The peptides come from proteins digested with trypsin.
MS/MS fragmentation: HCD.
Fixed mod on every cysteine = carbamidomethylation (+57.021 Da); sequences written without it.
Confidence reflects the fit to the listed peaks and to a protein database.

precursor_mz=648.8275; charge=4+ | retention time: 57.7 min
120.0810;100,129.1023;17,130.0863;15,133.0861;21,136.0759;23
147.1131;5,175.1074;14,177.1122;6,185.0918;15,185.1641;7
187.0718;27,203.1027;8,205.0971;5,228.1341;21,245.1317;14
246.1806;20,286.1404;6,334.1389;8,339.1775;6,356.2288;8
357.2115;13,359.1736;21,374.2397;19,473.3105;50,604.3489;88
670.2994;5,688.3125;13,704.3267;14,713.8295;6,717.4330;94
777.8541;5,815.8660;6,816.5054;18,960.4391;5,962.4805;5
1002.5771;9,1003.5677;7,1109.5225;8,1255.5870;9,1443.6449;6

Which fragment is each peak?
  120.08 F immonium
  129.10 y1-H2O
  130.09 y1-NH3
  136.08 Y immonium
  147.11 y1
  175.11 a2
  185.09 b2-H2O
  187.07 internal GE
  203.10 b2
  205.10 internal FG
  228.13 internal VQ
  245.13 internal LM
  246.18 y2
  286.14 internal GEV
  334.14 internal FGE
  356.23 y3-H2O
  357.21 y3-NH3
  359.17 internal MVQ
  374.24 y3
  473.31 y4
  604.35 y5
  670.30 b6-H2O
  688.31 b6
  713.83 b12-NH3++
  717.43 y6
  815.87 b14-NH3++
  816.51 y7
  1002.58 y9
  1255.59 b10
  1443.64 b12

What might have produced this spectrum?
TTEQDLKEYFSTFGEVLMVQVK [0.99]

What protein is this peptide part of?
TAR DNA-binding protein 43 (TARDBP, Q13148), residues 115 to 136.

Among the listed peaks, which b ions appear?
b2, b6, b10 and b12.

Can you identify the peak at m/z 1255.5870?
m/z 1255.5870, ion b10, the first 10 residues (TTEQDLKEYF), charge 1+.